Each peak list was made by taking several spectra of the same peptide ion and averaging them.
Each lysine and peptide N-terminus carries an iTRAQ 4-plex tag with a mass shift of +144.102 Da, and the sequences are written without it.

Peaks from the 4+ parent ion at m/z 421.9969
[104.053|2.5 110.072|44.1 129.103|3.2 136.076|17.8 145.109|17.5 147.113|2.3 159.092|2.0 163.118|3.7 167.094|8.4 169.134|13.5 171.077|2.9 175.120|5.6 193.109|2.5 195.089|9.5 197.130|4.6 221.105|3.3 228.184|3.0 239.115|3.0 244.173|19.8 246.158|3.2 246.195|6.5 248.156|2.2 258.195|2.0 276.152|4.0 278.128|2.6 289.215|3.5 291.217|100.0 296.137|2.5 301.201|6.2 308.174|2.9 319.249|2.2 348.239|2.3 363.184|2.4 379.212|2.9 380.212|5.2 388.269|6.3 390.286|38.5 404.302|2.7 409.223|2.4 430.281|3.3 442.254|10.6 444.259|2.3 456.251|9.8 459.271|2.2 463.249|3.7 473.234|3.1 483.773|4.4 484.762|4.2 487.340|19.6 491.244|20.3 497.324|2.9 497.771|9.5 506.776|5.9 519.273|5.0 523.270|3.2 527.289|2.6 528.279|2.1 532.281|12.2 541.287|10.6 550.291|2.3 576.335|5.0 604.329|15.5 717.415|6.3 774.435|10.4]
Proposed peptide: MSQLLGHTSVPVK
Conf.: 99%
Modified residues: only the fixed ones | Formula: C69[13C]6H129N19[15N]2O20S | Calculated monoisotopic mass: 1683.9585 Da | Matched intensity: 74% | Backbone bonds with an ion: 12 of 12
Fragment ions:
[104.053|2.5 [imm. M] 110.072|44.1 [imm. H] 129.103|3.2 [?] 136.076|17.8 [?] 145.109|17.5 [intact tag] 147.113|2.3 [?] 159.092|2.0 [?] 163.118|3.7 [?] 167.094|8.4 [int(GH-CO)] 169.134|13.5 [int(VP-CO)] 171.077|2.9 [?] 175.120|5.6 [?] 193.109|2.5 [?] 195.089|9.5 [int(GH)] 197.130|4.6 [int(VP)] 221.105|3.3 [int(HT-H2O)] 228.184|3.0 [?] 239.115|3.0 [int(HT)] 244.173|19.8 [y3 2+] 246.158|3.2 [?] 246.195|6.5 [?] 248.156|2.2 [a1] 258.195|2.0 [?] 276.152|4.0 [b1] 278.128|2.6 [int(GHT-H2O)] 289.215|3.5 [?] 291.217|100.0 [y1] 296.137|2.5 [int(GHT)] 301.201|6.2 [?] 308.174|2.9 [int(LGH)] 319.249|2.2 [?] 348.239|2.3 [?] 363.184|2.4 [b2] 379.212|2.9 [?] 380.212|5.2 [?] 388.269|6.3 [?] 390.286|38.5 [y2] 404.302|2.7 [?] 409.223|2.4 [int(LGHT)] 430.281|3.3 [?] 442.254|10.6 [?] 444.259|2.3 [?] 456.251|9.8 [b7 2+] 459.271|2.2 [?] 463.249|3.7 [a3] 473.234|3.1 [b3-H2O] 483.773|4.4 [?] 484.762|4.2 [?] 487.340|19.6 [y3] 491.244|20.3 [b3] 497.324|2.9 [?] 497.771|9.5 [b8-H2O 2+] 506.776|5.9 [b8 2+] 519.273|5.0 [?] 523.270|3.2 [?] 527.289|2.6 [?] 528.279|2.1 [?] 532.281|12.2 [?] 541.287|10.6 [b9-H2O 2+] 550.291|2.3 [b9 2+] 576.335|5.0 [a4] 604.329|15.5 [b4] 717.415|6.3 [b5] 774.435|10.4 [b6]]

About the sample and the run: The sample analysed here came from Plasmodium falciparum. Fragmentation used: HCD.